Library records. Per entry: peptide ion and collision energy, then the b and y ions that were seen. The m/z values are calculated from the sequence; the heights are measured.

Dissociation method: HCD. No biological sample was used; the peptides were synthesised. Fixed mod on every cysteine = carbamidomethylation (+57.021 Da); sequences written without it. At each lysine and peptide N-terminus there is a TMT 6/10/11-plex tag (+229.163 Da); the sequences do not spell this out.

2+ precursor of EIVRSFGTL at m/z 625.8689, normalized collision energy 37
132.102 : 38 [y1]
233.150 : 63 [y2]
290.171 : 11 [y3]
359.213 : 100 [b1]
364.237 : 89 [b4^2+]
407.753 : 32 [b5^2+]
472.297 : 83 [b2]
481.287 : 12 [b6^2+]
509.798 : 28 [b7^2+]
560.322 : 57 [b8^2+]
571.365 : 71 [b3]
680.373 : 10 [y6]
779.441 : 77 [y7]
892.525 : 80 [y8]
961.567 : 5 [b6]

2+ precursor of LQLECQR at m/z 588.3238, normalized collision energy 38
175.119 : 90 [y1]
303.178 : 16 [y2]
343.254 : 71 [b1]
463.208 : 62 [y3]
471.313 : 98 [b2]
584.397 : 69 [b3]
592.251 : 19 [y4]
705.335 : 25 [y5]
713.440 : 100 [b4]
833.393 : 51 [y6]
873.470 : 23 [b5]

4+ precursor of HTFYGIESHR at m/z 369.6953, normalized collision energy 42
156.593 : 16 [y2^2+]
175.119 : 100 [y1]
184.118 : 28 [b1^2+]
200.109 : 5 [y3^2+]
234.642 : 12 [b2^2+]
308.176 : 4 [b3^2+]
312.178 : 21 [y2]
321.172 : 2 [y5^2+]
367.229 : 71 [b1]
399.210 : 36 [y3]
468.277 : 40 [b2]
528.253 : 31 [y4]
615.345 : 18 [b3]
641.337 : 3 [y5]
698.358 : 16 [y6]
778.409 : 4 [b4]
835.430 : 7 [b5]

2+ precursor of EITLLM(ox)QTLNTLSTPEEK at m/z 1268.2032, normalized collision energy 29
359.213 : 7 [b1]
376.276 : 20 [y1]
472.297 : 20 [b2]
505.318 : 13 [y2]
573.345 : 20 [b3]
686.429 : 33 [b4]
731.414 : 100 [y4]
799.513 : 47 [b5]
832.461 : 27 [y5]
919.493 : 40 [y6]
946.548 : 20 [b6]
1032.578 : 27 [y7]
1074.607 : 13 [b7]
1133.625 : 20 [y8]
1175.654 : 13 [b8]
1247.668 : 27 [y9]
1288.738 : 13 [b9]
1360.752 : 20 [y10]
1402.781 : 13 [b10]
1461.800 : 13 [y11]
1503.829 : 7 [b11]
1589.858 : 13 [y12]
1616.913 : 7 [b12]
1736.894 : 13 [y13]
1804.993 : 7 [b14]

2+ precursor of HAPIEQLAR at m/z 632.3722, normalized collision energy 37
175.119 : 49 [y1]
246.156 : 6 [y2]
324.705 : 7 [b4^2+]
359.240 : 4 [y3]
367.229 : 76 [b1]
389.226 : 19 [b5^2+]
438.266 : 72 [b2]
453.256 : 38 [b6^2+]
487.299 : 31 [y4]
509.798 : 7 [b7^2+]
535.319 : 4 [b3]
545.316 : 2 [b8^2+]
616.341 : 5 [y5]
648.403 : 13 [b4]
729.425 : 3 [y6]
777.446 : 24 [b5]
826.478 : 100 [y7]
897.515 : 87 [y8]
905.504 : 20 [b6]
1018.588 : 10 [b7]

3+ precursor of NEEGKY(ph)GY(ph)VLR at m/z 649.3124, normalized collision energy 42
175.119 : 100 [y1]
288.203 : 16 [y2]
344.213 : 29 [b1]
387.271 : 8 [y3]
473.256 : 23 [b2]
508.792 : 13 [b5^2+]
602.298 : 18 [b3]
630.301 : 10 [y4]
644.309 : 3 [y7^2+]
658.818 : 18 [b7^2+]
659.320 : 17 [b4]
672.819 : 7 [y8^2+]
687.323 : 9 [y5]
780.333 : 11 [b8^2+]
829.867 : 4 [b9^2+]
886.409 : 7 [b10^2+]
930.352 : 4 [y6]

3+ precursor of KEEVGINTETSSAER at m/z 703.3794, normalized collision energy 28
175.119 : 53 [y1]
294.218 : 10 [b1^2+]
304.162 : 2 [y2]
358.739 : 36 [b2^2+]
375.199 : 4 [y3]
423.260 : 83 [b3^2+]
462.231 : 8 [y4]
472.794 : 71 [b4^2+]
497.725 : 3 [y9^2+]
501.305 : 32 [b5^2+]
549.263 : 12 [y5]
557.847 : 100 [b6^2+]
614.869 : 69 [b7^2+]
632.312 : 2 [y12^2+]
650.310 : 39 [y6]
665.393 : 29 [b8^2+]
729.914 : 57 [b9^2+]
779.353 : 15 [y7]
780.438 : 10 [b10^2+]
823.954 : 6 [b11^2+]
845.513 : 3 [b3]
867.470 : 8 [b12^2+]
880.401 : 15 [y8]
902.988 : 5 [b13^2+]
944.582 : 3 [b4]
967.510 : 28 [b14^2+]
994.444 : 23 [y9]
1107.528 : 4 [y10]
1114.687 : 4 [b6]

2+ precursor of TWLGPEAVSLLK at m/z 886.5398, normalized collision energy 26
331.218 : 37 [b1]
376.276 : 56 [y1]
489.360 : 23 [y2]
517.297 : 40 [b2]
602.444 : 17 [y3]
630.381 : 100 [b3]
687.403 : 48 [b4]
689.476 : 34 [y4]
721.434 : 9 [y11^2+]
788.544 : 16 [y5]
859.581 : 18 [y6]
913.498 : 18 [b6]
984.535 : 13 [b7]
1083.604 : 23 [b8]
1085.677 : 42 [y8]
1142.698 : 87 [y9]
1255.782 : 29 [y10]
1283.720 : 14 [b10]
1396.804 : 22 [b11]
1441.862 : 20 [y11]

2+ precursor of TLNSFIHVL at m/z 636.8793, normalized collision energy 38
231.170 : 5 [y2]
331.218 : 5 [b1]
368.229 : 14 [y3]
444.302 : 5 [b2]
521.798 : 22 [b7^2+]
558.345 : 13 [b3]
571.332 : 3 [b8^2+]
645.377 : 48 [b4]
792.445 : 100 [b5]
905.529 : 85 [b6]

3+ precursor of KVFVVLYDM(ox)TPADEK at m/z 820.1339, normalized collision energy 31
294.218 : 2 [b1^2+]
343.752 : 4 [b2^2+]
376.276 : 16 [y1]
394.721 : 42 [y5^2+]
417.286 : 19 [b3^2+]
445.245 : 8 [y6^2+]
466.820 : 47 [b4^2+]
505.318 : 31 [y2]
516.354 : 95 [b5^2+]
572.897 : 95 [b6^2+]
587.428 : 4 [b1]
620.345 : 19 [y3]
654.428 : 24 [b7^2+]
657.808 : 2 [y9^2+]
686.497 : 3 [b2]
691.382 : 14 [y4]
711.942 : 79 [b8^2+]
785.459 : 23 [b9^2+]
788.435 : 100 [y5]
833.565 : 4 [b3]
835.983 : 17 [b10^2+]
889.483 : 14 [y6]
932.633 : 8 [b4]
977.542 : 1 [b13^2+]
1031.702 : 11 [b5]
1036.518 : 4 [y7]
1144.786 : 9 [b6]
1151.545 : 5 [y8]
1307.849 : 2 [b7]
1314.609 : 3 [y9]
1422.876 : 2 [b8]

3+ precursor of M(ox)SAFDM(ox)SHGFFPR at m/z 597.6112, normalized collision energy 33
175.119 : 13 [y1]
272.172 : 15 [y2]
377.206 : 3 [b1]
380.698 : 53 [y6^2+]
419.240 : 13 [y3]
424.214 : 15 [y7^2+]
464.238 : 5 [b2]
497.732 : 16 [y8^2+]
535.275 : 16 [b3]
566.309 : 22 [y4]
584.752 : 4 [b8^2+]
613.263 : 5 [b9^2+]
623.330 : 100 [y5]
628.779 : 2 [y10^2+]
664.298 : 3 [y11^2+]
682.343 : 7 [b4]
686.797 : 3 [b10^2+]
707.814 : 4 [y12^2+]
760.389 : 23 [y6]
797.370 : 18 [b5]
847.421 : 13 [y7]
944.406 : 4 [b6]
1031.438 : 4 [b7]
1109.483 : 1 [y9]

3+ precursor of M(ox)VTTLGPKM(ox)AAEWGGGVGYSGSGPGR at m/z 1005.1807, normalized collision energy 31
175.119 : 19 [y1]
329.193 : 12 [y3]
377.206 : 38 [b1]
386.215 : 12 [y4]
473.247 : 6 [y5]
476.274 : 25 [b2]
530.268 : 12 [y6]
577.322 : 12 [b3]
617.300 : 19 [y7]
651.896 : 31 [b8^2+]
678.369 : 12 [b4]
725.414 : 12 [b9^2+]
760.933 : 25 [b10^2+]
780.363 : 12 [y8]
791.453 : 31 [b5]
796.451 : 31 [b11^2+]
837.385 : 44 [y9]
848.475 : 19 [b6]
860.973 : 50 [b12^2+]
936.453 : 19 [y10]
954.012 : 31 [b13^2+]
982.523 : 12 [b14^2+]
993.475 : 25 [y11]
1011.034 : 6 [b15^2+]
1039.544 : 6 [b16^2+]
1050.496 : 31 [y12]
1083.534 : 31 [y20^2+]
1089.079 : 12 [b17^2+]
1107.518 : 100 [y13]
1112.044 : 56 [y21^2+]
1117.589 : 12 [b18^2+]
1168.586 : 25 [y22^2+]
1199.121 : 12 [b19^2+]
1219.110 : 38 [y23^2+]
1269.634 : 44 [y24^2+]
1293.597 : 88 [y14]
1319.168 : 38 [y25^2+]
1343.174 : 6 [b23^2+]
1422.640 : 38 [y15]
1493.677 : 19 [y16]

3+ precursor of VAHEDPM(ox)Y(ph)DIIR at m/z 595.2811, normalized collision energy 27
175.119 : 8 [y1]
269.171 : 8 [b3^2+]
288.203 : 2 [y2]
333.692 : 16 [b4^2+]
391.206 : 97 [b5^2+]
400.276 : 5 [b2]
401.287 : 7 [y3]
439.732 : 2 [b6^2+]
502.220 : 100 [y7^2+]
513.250 : 4 [b7^2+]
516.314 : 2 [y4]
537.335 : 12 [b3]
559.733 : 8 [y8^2+]
624.254 : 3 [y9^2+]
634.765 : 1 [b8^2+]
666.377 : 5 [b4]
692.278 : 10 [b9^2+]
692.784 : 6 [y10^2+]
748.820 : 3 [b10^2+]
759.344 : 3 [y5]
781.404 : 38 [b5]
805.362 : 1 [b11^2+]
906.379 : 2 [y6]
1003.432 : 24 [y7]
1118.459 : 3 [y8]

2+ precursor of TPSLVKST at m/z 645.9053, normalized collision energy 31
331.218 : 62 [b1]
480.800 : 5 [y7^2+]
515.303 : 3 [b3]
542.860 : 17 [b6^2+]
564.355 : 15 [y3]
586.376 : 14 [b7^2+]
628.387 : 8 [b4]
663.424 : 10 [y4]
727.455 : 9 [b5]
776.508 : 3 [y5]
863.540 : 6 [y6]
960.593 : 100 [y7]